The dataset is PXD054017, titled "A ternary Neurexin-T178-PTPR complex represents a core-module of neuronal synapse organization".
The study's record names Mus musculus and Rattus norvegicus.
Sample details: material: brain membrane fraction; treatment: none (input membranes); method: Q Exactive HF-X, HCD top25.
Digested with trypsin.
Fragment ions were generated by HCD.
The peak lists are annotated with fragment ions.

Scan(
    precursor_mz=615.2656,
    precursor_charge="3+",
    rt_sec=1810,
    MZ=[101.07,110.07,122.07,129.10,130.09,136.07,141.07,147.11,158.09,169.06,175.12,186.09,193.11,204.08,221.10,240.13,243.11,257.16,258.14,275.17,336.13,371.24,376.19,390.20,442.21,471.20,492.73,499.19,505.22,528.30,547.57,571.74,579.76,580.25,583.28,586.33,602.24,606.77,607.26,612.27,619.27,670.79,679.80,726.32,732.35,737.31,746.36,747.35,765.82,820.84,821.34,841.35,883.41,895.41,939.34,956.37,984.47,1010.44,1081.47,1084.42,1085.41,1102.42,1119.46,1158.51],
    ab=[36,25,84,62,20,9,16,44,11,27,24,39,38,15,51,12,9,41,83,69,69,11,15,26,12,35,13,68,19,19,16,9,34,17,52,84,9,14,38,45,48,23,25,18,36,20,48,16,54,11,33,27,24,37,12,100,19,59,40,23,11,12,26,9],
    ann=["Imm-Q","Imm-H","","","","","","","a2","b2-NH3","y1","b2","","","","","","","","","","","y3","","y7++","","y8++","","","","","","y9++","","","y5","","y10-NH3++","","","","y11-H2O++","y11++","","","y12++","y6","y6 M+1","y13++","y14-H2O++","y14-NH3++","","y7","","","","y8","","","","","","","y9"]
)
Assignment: ANQGDEAC[+71.0371]THC[+57.0215]PINSR, 75%; something else, 25%
Precursor neutral mass: 1842.775 Da